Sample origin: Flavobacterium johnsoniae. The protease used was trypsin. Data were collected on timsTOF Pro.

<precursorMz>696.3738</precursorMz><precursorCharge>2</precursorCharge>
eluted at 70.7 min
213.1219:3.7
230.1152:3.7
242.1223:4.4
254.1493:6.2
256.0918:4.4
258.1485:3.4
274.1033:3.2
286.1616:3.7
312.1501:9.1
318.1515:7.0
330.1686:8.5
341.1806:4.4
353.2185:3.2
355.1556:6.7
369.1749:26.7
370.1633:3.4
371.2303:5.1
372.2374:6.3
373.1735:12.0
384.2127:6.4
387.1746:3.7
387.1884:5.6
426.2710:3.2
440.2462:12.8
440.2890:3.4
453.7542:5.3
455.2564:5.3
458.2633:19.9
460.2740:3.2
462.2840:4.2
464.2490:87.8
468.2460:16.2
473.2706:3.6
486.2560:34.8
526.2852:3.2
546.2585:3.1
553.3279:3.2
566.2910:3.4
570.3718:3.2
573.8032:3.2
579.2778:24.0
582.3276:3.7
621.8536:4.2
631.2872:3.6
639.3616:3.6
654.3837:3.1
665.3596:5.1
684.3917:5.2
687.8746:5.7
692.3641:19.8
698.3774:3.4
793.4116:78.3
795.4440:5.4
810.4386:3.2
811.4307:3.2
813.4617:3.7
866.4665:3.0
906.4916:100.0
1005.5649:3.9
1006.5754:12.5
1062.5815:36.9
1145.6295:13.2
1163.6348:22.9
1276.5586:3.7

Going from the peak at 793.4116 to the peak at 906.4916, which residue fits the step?
The residue matching the gap of 113.0800 is leucine or isoleucine (L/I), residue mass 113.0841.

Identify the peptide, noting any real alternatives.
DLTGVITIDPGYK
How sure: 0.99
Other candidates: none close

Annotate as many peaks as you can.
312.1501 [b3-H2O]; 330.1686 [b3]; 369.1749 [b4-H2O]; 371.2303 [int. LTGV]; 387.1884 [b4]; 453.7542 [y8^2+]; 458.2633 [a5]; 464.2490 [y4]; 468.2460 [b5-H2O]; 486.2560 [b5]; 573.8032 [y11-NH3^2+]; 579.2778 [y5]; 582.3276 [y11^2+]; 687.8746 [precursor-NH3^2+]; 692.3641 [y6]; 793.4116 [y7]; 813.4617 [b8]; 906.4916 [y8]; 1005.5649 [y9]; 1062.5815 [y10]; 1145.6295 [y11-H2O]; 1163.6348 [y11]

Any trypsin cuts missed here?
The peptide contains none.

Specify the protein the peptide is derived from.
Citrate synthase (SAMN05444388_103357, A0A1M5L6G4), residues 35 to 47.